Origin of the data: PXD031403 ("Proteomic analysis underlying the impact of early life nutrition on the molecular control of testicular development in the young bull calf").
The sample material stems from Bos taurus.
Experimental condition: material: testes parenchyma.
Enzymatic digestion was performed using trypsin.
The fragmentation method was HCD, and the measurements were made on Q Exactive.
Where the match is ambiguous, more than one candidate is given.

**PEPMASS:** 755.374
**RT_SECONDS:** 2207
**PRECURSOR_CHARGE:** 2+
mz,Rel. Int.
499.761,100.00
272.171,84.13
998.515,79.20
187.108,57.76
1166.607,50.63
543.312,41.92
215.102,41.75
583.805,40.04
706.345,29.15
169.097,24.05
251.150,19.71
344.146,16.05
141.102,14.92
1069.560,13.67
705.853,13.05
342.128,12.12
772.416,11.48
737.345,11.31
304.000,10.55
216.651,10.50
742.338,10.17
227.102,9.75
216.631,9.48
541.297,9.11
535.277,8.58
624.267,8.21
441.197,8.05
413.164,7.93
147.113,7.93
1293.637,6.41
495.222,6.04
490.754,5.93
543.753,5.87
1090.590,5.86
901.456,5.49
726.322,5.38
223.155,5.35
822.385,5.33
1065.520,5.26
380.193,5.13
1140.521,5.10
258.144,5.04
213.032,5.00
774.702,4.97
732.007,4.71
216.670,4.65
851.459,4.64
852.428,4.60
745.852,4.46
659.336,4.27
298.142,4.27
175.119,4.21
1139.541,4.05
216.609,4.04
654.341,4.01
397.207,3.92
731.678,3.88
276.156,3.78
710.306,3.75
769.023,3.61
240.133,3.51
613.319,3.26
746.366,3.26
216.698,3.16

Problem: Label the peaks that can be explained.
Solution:
147.113: y1
276.156: y2
543.312: y5
772.416: y7
901.456: y8
998.515: y9
499.761: y9 2+
1069.560: y10
535.277: y10 2+
1166.607: y11
583.805: y11 2+
215.102: b2
344.146: b3
441.197: b4
258.144: y2-H2O
654.341: y6-NH3
490.754: y9-H2O 2+
187.108: a2
746.366: prec-H2O 2+
141.102: PA-CO internal
169.097: PA internal
227.102: EP internal
298.142: EPA internal
397.207: VEPA internal

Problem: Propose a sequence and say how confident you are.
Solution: DVEPAPETQPGLEK - near certain, 99%

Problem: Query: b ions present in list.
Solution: b2, b3 and b4.

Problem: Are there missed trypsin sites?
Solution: No missed cleavages.